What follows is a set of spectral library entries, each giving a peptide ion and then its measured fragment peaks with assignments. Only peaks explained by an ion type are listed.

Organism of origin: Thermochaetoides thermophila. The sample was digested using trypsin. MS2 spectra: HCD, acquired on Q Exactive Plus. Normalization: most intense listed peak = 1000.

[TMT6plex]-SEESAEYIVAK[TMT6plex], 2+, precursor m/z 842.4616
136.075(121) (Imm-Y)
230.170(1000) (tag ion)
289.206(72) (a1)
317.201(153) (b1)
376.275(745) (y1)
418.248(111) (a2)
446.243(298) (b2)
447.311(649) (y2)
546.380(583) (y3)
547.290(137) (a3)
575.285(388) (b3)
634.323(47) (a4)
659.465(335) (y4)
662.319(278) (b4)
705.362(146) (a5)
733.355(302) (b5)
822.528(401) (y5)
833.457(583) (prec-H2O++)
834.398(135) (a6)
862.397(908) (b6)
951.570(230) (y6)
997.466(115) (a7)
1007.450(34) (b7-H2O)
1022.606(190) (y7)
1025.460(976) (b7)
1109.637(324) (y8)
1120.523(32) (b8-H2O)
1138.544(851) (b8)
1219.601(40) (b9-H2O)
1237.613(599) (b9)
1308.647(306) (b10)
1367.724(128) (y10)
Chance of being right: 99%

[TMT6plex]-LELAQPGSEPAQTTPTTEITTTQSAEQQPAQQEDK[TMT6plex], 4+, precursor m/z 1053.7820
101.070(46) (Imm-Q)
141.102(24) (internal-PA-CO)
155.081(26) (internal-PG)
169.097(65) (internal-PA)
199.107(22) (internal-TP)
212.103(31) (internal-QT-H2O)
224.102(42) (internal-PGS-H2O)
230.113(32) (internal-QT)
230.170(60) (tag ion)
240.097(56) (internal-EQ-H2O)
242.112(21) (internal-PGS)
257.123(38) (internal-QQ)
258.108(25) (internal-EQ)
297.155(171) (internal-AQP)
343.254(23) (b1)
371.155(100) (internal-PGSE)
376.274(155) (y1)
398.203(29) (internal-PAQT)
429.197(64) (internal-PTTE)
429.727(24) (y5-H2O++)
472.295(57) (b2)
491.302(104) (y2)
499.251(26) (internal-PAQTT)
514.267(33) (y7-NH3++)
522.779(138) (y7++)
542.281(42) (internal-PTTEI)
577.804(26) (y8-H2O++)
585.379(90) (b3)
620.343(127) (y3)
643.329(49) (internal-PTTEIT)
656.416(198) (b4)
731.378(25) (y4-NH3)
748.402(193) (y4)
756.483(88) (a5)
784.475(1000) (b5)
859.435(36) (y5-NH3)
876.461(105) (y5)
938.554(58) (b7)
947.499(71) (y6)
1025.580(90) (b8)
1027.524(37) (y7-NH3)
1044.550(889) (y7)
1126.630(49) (a9)
1136.616(86) (b9-H2O)
1154.623(584) (b9)
1172.610(90) (y8)
1300.667(40) (y9)
1322.717(63) (b11)
1429.707(47) (y10)
1450.766(36) (b12)
1500.734(21) (y11)
1587.770(35) (y12)
1652.864(25) (b14)
Chance of being right: 99%

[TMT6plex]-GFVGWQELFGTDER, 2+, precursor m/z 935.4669
112.087(18) (Imm-R-NH3)
120.080(56) (Imm-F)
158.092(31) (y1-NH3)
159.091(33) (Imm-W)
175.118(248) (y1)
217.082(14) (internal-TD)
230.170(196) (tag ion)
244.107(11) (internal-GW)
245.076(23) (internal-DE)
258.107(28) (internal-QE)
259.196(26) (a1)
274.103(11) (internal-GTD)
286.151(23) (y2-H2O)
287.134(48) (y2-NH3)
287.191(162) (b1)
304.160(1000) (y2)
402.161(40) (y3-NH3)
406.264(163) (a2)
419.188(37) (y3)
434.259(336) (b2)
501.209(15) (internal-GWQE)
503.209(11) (y4-NH3)
505.333(112) (a3)
520.237(12) (y4)
533.327(254) (b3)
560.229(38) (y5-NH3)
562.356(10) (a4)
577.256(69) (y5)
590.349(191) (b4)
707.298(32) (y6-NH3)
724.324(94) (y6)
748.433(127) (a5)
776.428(167) (b5)
820.383(15) (y7-NH3)
837.408(145) (y7)
876.487(36) (a6)
904.488(157) (b6)
926.463(107) (prec-H2O++)
966.450(66) (y8)
1005.536(48) (a7)
1033.528(297) (b7)
1077.478(26) (y9-NH3)
1094.508(95) (y9)
1118.617(33) (a8)
1146.613(194) (b8)
1265.689(26) (a9)
1280.587(74) (y10)
1293.683(91) (b9)
1337.609(199) (y11)
1350.701(33) (b10)
1436.678(91) (y12)
1451.747(12) (b11)
1452.754(14) (b11 iso1)
1548.764(11) (b12-H2O)
1566.775(170) (b12)
1583.731(27) (y13)
Chance of being right: 99%

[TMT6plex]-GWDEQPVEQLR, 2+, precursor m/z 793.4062
101.070(101) (Imm-Q)
159.091(96) (Imm-W)
175.119(500) (y1)
230.170(1000) (tag ion)
271.175(89) (y2-NH3)
287.191(141) (b1)
416.260(138) (y3)
473.269(102) (b2)
588.297(546) (b3)
717.338(239) (b4)
741.424(208) (y6)
784.904(145) (prec-NH3++)
817.401(96) (a5)
827.391(119) (b5-H2O)
845.398(797) (b5)
869.484(186) (y7)
998.524(600) (y8)
1170.558(235) (b8)
1298.614(149) (b9)
Chance of being right: 90%